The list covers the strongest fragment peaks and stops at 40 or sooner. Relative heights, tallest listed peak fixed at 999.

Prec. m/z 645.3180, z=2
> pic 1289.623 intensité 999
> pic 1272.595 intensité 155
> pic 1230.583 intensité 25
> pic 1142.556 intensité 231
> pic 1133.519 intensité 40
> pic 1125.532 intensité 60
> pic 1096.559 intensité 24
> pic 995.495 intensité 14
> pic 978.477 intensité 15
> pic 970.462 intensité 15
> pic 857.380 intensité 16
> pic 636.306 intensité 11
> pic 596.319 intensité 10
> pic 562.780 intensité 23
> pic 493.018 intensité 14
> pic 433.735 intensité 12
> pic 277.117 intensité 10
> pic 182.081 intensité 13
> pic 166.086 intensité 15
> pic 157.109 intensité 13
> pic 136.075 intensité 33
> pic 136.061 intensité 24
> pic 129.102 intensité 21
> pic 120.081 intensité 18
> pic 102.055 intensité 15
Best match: RYIYNREEF, probable, 90%
PTMs: none; Calculated mass: 1288.6200 Da; Error: +1.1 ppm; Explained intensity: 67%; Backbone bonds with an ion: 6 of 8; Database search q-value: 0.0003; From protein: HLA class II histocompatibility antigen, DP beta 1 chain (HLA-DPB1, P04440); Organism: Homo sapiens
Labelled peaks: y_1 at 166.086; y_6 at 857.380; y_7 at 970.462; y_8 at 1133.519; b_4 at 596.319; b_6^2+ at 433.735; b_8^2+ at 562.780; y_2-H2O at 277.117; b_7-NH3 at 978.477; parent-H2O^2+ at 636.306; parent at 1289.623; imm(E) at 102.055; imm(F) at 120.081; imm(Y) at 136.075

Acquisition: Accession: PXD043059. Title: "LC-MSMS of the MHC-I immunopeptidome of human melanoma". The sample material stems from Homo sapiens. Sample details: extract: MHC class I immunoprecipitated peptides. The peptides went into the measurement without being digested by a protease. Instrument = orbitrap.